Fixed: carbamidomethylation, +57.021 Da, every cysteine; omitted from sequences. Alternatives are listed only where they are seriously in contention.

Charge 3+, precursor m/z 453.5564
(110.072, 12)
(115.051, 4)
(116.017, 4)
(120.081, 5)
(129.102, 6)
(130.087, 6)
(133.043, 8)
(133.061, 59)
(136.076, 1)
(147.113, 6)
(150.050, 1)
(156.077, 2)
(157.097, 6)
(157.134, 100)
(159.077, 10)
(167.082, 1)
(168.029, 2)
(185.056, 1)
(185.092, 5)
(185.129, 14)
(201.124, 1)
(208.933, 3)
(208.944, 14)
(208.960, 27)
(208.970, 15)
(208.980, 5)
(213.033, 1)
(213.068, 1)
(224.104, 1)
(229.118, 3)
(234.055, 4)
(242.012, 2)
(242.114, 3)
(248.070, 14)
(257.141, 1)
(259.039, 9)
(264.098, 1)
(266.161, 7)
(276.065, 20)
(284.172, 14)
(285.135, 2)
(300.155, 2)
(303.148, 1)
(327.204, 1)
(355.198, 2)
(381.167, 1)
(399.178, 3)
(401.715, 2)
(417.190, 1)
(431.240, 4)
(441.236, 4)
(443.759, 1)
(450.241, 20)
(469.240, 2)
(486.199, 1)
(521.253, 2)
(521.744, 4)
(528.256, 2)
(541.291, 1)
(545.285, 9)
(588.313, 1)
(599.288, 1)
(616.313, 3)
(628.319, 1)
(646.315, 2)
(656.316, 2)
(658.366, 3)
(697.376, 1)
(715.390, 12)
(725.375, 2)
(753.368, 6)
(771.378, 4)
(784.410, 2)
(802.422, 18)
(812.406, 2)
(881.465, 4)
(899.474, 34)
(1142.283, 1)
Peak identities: 110.072 [imm. H] | 120.081 [imm. F] | 129.102 [y1-H2O] | 130.087 [y1-NH3] | 133.043 [imm. C(cam)] | 147.113 [y1] | 157.097 [int PS-CO] | 157.134 [a2] | 167.082 [int PS-H2O] | 185.092 [int PS] | 185.129 [b2] | 201.124 [int ID-CO] | 224.104 [int PSG-H2O] | 229.118 [int ID] | 242.114 [int PSG] | 248.070 [int DC-CO] | 257.141 [int FH-CO] | 266.161 [y2-H2O] | 276.065 [int DC] | 284.172 [y2] | 285.135 [int FH] | 300.155 [b3] | 355.198 [int PSGI] | 399.178 [int NFH] | 401.715 [y7++] | 431.240 [y3] | 441.236 [y8-H2O++] | 450.241 [y8++] | 469.240 [int PSGIN] | 486.199 [int IDCP] | 521.253 [y9-H2O++] | 521.744 [y9-NH3++] | 528.256 [y4-NH3] | 545.285 [y4] | 616.313 [int PSGINF] | 658.366 [y5] | 715.390 [y6] | 784.410 [y7-H2O] | 802.422 [y7] | 881.465 [y8-H2O] | 899.474 [y8]
Proposed sequence: AIDCPSGINFHK
Posterior probability: 0.99
PTMs: only the fixed ones
Cleavages seen: 10 of 11
Measured neutral mass: 1357.647 Da
Order not shown by the fragments: A1-I2

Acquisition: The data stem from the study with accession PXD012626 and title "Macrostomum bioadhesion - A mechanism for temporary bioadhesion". The biological source of the sample is Macrostomum lignano. Experimental condition: strain: DV1; material: tail tissue; extract: deglycosylated. Peptides were generated by digestion with trypsin. Acquisition: HCD on Q Exactive.